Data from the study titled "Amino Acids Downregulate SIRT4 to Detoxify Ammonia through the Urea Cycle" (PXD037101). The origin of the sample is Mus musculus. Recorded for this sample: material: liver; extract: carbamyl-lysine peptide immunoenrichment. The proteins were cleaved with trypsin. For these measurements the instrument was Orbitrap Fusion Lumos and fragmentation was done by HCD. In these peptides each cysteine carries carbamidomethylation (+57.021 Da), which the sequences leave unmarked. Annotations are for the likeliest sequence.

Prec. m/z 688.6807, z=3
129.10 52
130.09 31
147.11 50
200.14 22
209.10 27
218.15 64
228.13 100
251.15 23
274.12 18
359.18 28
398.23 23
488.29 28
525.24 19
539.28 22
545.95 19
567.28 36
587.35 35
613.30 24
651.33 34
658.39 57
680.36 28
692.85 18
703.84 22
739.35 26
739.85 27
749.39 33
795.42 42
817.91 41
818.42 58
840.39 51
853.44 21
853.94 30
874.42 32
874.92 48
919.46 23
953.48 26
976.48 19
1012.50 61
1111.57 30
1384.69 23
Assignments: 147.11: y1 +K; 218.15: y2 +A; 488.29: y5 +NGV; 587.35: y6 +V; 658.39: y7 +A; 398.23: y8++ +H; 1012.50: y10 +GC; 1111.57: y11 +V; 1384.69: y13 +CI; 692.85: y13++; 749.39: y14++ +L; 817.91: y15++ +H; 853.44: y16++ +A; 228.13: b2 +IN; 359.18: b3 +M; 567.28: b5 +AH; 680.36: b6 +L; 840.39: b7 +C; 953.48: b8 +I; 703.84: b12++; 739.35: b13++ +A; 874.42: b16++ +VNG; 129.10: y1-H2O; 130.09: y1-NH3; 200.14: a2; 539.28: a5; 209.10: internal AH; 251.15: internal HL; 274.12: internal LC; 739.85: b13++ iso1; 818.42: y15++ iso1; 853.94: y16++ iso1; 874.92: b16++ iso1
Proposed peptide: INMAHLCIVGCHAVNGVAK
Confidence: confident, 99%
Runners-up: none found
Modifications: only the fixed ones
Elemental formula: C87H146N28O24S3
Calculated monoisotopic mass: 2063.0227 Da
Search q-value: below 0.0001
Protein match: Glycogen phosphorylase, liver form (Pygl, Q9ET01)
Location: 440-458
Order not fixed by the main ion series: I1-N2, G10-C11, N15-G16